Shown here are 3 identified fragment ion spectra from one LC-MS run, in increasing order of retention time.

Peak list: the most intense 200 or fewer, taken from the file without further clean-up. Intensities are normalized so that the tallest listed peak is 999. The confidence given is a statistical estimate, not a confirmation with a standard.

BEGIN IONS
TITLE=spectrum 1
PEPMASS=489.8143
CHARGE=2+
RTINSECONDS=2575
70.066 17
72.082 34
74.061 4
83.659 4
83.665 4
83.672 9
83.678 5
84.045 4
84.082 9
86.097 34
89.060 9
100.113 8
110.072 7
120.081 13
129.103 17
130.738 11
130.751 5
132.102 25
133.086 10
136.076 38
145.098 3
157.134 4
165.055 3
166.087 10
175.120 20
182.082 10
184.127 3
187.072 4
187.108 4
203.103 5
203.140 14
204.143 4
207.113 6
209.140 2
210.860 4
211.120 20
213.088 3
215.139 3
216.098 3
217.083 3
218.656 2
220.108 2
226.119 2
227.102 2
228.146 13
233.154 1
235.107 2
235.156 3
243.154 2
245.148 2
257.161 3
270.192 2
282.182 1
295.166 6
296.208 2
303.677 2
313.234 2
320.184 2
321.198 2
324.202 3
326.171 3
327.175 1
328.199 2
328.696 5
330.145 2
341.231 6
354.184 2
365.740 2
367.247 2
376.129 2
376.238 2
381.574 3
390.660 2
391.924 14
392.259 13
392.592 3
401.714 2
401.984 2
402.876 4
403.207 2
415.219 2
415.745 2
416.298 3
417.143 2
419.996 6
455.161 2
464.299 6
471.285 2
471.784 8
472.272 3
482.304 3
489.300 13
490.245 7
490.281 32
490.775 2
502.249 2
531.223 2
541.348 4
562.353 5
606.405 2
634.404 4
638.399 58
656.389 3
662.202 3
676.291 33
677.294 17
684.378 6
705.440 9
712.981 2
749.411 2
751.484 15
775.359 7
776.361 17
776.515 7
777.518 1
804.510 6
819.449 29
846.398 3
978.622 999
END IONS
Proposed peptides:
#1 ARIPPVAVR - 0.90
Mods: none
Order taken from the database: A1-R2, P5-V6
Ions assigned:
70.066 → Imm-P
72.082 → Imm-V
86.097 → Imm-L/I
175.120 → y1
211.120 → b2-NH3
228.146 → b2
257.161 → y2-NH3
313.234 → a3
324.202 → b3-NH3
328.199 → y3-NH3
341.231 → b3
376.238 → y7²⁺
541.348 → y5
606.405 → a6
634.404 → b6
638.399 → y6
705.440 → b7
751.484 → y7
776.515 → a8
777.518 → a8 M+1
804.510 → b8
978.622 → parent

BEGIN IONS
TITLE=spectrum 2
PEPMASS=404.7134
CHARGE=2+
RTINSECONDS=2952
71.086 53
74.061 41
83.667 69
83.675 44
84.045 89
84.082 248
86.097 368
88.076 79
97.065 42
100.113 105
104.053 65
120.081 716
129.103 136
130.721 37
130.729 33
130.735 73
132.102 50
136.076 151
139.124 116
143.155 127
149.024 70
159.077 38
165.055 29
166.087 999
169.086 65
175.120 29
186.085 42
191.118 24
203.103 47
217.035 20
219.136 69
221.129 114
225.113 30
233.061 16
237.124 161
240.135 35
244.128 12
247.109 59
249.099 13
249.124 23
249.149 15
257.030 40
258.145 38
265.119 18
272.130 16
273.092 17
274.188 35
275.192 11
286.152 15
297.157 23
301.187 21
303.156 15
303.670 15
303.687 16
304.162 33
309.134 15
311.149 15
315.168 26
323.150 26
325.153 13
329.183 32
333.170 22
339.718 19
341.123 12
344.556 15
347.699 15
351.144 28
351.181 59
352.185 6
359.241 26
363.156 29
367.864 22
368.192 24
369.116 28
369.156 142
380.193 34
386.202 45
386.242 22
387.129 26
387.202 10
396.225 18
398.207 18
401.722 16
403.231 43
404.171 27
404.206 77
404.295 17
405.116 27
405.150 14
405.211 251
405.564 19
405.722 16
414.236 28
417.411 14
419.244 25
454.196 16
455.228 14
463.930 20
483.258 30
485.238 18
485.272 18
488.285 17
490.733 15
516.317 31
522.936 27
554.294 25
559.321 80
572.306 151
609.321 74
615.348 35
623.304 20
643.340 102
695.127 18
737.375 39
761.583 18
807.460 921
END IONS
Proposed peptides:
#1 KEGVSAAF - 0.95
Mods: none
Order taken from the database: K1-E2, S5-A6
Ions assigned:
84.045 → Imm-E-H2O
84.082 → Imm-K-NH3
120.081 → Imm-F
166.087 → y1
237.124 → y2
240.135 → b2-H2O
244.128 → GVS internal
258.145 → b2
297.157 → b3-H2O
315.168 → b3
329.183 → VSAA internal
386.242 → a4
396.225 → b4-H2O
414.236 → b4
483.258 → b5-H2O
554.294 → b6-H2O
572.306 → b6
615.348 → a7
643.340 → b7

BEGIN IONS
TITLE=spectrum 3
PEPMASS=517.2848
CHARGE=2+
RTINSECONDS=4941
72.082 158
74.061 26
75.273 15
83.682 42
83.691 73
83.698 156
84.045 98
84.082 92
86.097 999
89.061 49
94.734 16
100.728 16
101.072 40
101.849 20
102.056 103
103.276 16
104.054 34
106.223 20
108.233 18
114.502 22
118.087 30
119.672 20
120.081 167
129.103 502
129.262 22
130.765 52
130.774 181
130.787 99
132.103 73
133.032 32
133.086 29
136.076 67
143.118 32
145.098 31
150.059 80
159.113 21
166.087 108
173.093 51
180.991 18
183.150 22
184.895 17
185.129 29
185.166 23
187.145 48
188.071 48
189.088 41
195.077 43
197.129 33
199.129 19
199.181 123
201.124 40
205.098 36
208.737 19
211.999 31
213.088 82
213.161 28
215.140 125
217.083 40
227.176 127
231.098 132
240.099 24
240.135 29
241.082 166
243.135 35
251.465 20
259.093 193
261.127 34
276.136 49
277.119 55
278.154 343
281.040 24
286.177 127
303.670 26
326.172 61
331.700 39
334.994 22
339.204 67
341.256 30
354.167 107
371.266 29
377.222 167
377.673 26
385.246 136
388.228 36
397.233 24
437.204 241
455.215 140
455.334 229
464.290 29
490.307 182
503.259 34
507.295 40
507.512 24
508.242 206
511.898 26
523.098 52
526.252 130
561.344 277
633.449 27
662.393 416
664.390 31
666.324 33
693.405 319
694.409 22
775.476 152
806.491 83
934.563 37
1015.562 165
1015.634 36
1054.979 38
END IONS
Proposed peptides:
#1 EEITAIVKM - 0.99
Mods: none
Order taken from the database: none
Ions assigned:
72.082 → Imm-V
74.061 → Imm-T
84.045 → Imm-E-H2O
84.082 → Imm-K-NH3
86.097 → Imm-L/I
102.056 → a1
104.054 → Imm-M
145.098 → TA-CO internal
150.059 → y1
173.093 → TA internal
185.129 → AI internal
185.166 → IV-CO internal
187.145 → IT-CO internal
197.129 → IT-H2O internal
213.161 → IV internal
215.140 → IT internal
231.098 → a2
241.082 → b2-H2O
243.135 → EI internal
259.093 → b2
261.127 → y2-NH3
278.154 → y2
286.177 → ITA internal
331.700 → y6²⁺
341.256 → IVK internal
354.167 → b3-H2O
377.222 → y3
385.246 → TAIV internal
455.215 → b4-H2O
490.307 → y4
526.252 → b5-H2O
561.344 → y5
662.393 → y6
775.476 → y7

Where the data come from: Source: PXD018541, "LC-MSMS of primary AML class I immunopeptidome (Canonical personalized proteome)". The sample comes from Homo sapiens. About 98 million thawed leukemic blasts were snap-frozen. MHC class I peptides were immunopurified and analysed by label-free LC-MS/MS on a Q Exactive HF, mostly in two technical replicates per sample. The peptides were not produced by a protease digestion step. The instrument in this experiment was Q Exactive HF.